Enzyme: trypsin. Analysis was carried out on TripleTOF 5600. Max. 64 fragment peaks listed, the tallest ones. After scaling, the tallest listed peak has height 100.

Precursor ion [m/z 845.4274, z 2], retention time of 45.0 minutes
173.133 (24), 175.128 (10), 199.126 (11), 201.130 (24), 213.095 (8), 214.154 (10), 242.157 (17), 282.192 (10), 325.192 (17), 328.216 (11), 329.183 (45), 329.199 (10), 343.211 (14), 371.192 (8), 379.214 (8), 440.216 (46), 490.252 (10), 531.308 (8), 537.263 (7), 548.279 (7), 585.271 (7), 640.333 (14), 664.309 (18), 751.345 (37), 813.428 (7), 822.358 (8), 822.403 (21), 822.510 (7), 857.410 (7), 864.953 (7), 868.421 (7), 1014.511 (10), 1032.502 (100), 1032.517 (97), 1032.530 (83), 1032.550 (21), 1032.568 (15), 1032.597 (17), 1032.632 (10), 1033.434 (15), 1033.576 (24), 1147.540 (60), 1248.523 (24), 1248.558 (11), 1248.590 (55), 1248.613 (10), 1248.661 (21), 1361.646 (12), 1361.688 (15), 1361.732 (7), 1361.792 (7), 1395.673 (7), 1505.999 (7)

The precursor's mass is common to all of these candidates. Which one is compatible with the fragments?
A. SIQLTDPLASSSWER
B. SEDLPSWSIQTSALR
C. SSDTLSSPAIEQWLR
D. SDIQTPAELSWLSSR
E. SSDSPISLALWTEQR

A (SIQLTDPLASSSWER).

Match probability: 99%
Matched peaks:
490.252 y3
664.309 y5
751.345 y6
822.358 y7
1032.517 y9
1147.540 y10
1248.590 y11
1361.688 y12
201.130 b2
329.183 b3
1014.511 y9-H2O
640.333 b6-H2O
173.133 a2